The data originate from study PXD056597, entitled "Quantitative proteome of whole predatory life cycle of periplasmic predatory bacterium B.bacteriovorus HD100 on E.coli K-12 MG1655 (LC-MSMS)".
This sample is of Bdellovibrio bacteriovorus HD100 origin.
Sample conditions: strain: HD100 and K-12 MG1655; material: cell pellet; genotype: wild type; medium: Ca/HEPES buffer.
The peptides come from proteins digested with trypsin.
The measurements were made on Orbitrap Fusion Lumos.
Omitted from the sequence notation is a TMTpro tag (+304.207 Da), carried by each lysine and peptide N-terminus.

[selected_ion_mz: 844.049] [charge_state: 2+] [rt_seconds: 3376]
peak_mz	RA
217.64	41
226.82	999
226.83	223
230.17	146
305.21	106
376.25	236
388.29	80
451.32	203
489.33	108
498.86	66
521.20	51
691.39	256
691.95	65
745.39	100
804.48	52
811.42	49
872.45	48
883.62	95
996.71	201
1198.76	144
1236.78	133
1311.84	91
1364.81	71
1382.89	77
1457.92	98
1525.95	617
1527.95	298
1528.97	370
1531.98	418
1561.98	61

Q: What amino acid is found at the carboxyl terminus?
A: Lysine, i.e. K.

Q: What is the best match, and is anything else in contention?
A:
1. AISDLKK 0.98

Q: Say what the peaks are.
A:
| m/z | ion |
|---|---|
| 305.21 | tag ion |
| 376.25 | b1 |
| 451.32 | y1 |
| 489.33 | b2 |
| 691.39 | b4 |
| 804.48 | b5 |
| 883.62 | y2 |
| 996.71 | y3 |
| 1198.76 | y5 |
| 1236.78 | b6 |
| 1311.84 | y6 |

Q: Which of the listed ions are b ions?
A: b1, b2, b4, b5 and b6.

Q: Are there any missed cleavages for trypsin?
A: 1, namely after K6.